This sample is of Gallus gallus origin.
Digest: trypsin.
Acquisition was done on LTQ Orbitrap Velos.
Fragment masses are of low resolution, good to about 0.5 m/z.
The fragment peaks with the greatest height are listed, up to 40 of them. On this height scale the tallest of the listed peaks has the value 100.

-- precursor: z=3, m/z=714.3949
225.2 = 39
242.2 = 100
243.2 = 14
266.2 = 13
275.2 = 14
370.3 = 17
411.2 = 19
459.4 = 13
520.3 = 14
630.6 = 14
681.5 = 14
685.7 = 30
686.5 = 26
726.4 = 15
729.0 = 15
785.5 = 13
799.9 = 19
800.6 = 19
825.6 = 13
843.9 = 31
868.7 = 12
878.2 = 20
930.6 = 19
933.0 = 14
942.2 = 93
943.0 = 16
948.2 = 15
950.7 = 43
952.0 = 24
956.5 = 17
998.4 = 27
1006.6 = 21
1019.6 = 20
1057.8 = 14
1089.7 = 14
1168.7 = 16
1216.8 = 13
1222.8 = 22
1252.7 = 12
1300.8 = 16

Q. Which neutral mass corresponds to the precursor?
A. The neutral mass is 2140.163 Da, from (m/z − 1.00728) × 3.

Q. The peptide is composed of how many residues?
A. It has 18 residues.

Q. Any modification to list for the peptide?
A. Nope.

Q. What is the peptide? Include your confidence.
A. IQQSAYHKQQEDLLALKK (0.99)

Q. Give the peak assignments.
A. 225.2 b_2-NH3, 242.2 b_2, 275.2 y_2, 370.3 b_3, 459.4 y_4, 685.7 y_6, 726.4 y_12²⁺, 729.0 b_12²⁺, 785.5 b_13²⁺, 868.7 b_15-H2O²⁺, 950.7 y_16²⁺, 956.5 b_8, 998.4 b_17²⁺, 1057.8 y_9

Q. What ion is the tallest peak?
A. m/z: 242.2 | Ion: b_2 | Description: the first 2 residues (IQ), charge 1+

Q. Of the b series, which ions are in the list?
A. b2, b3, b8, b12, b13 and b17.

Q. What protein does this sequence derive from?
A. Structural maintenance of chromosomes protein 2 (SMC2, Q90988), residues 733 to 750.

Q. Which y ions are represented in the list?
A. y2, y4, y6, y9, y12 and y16.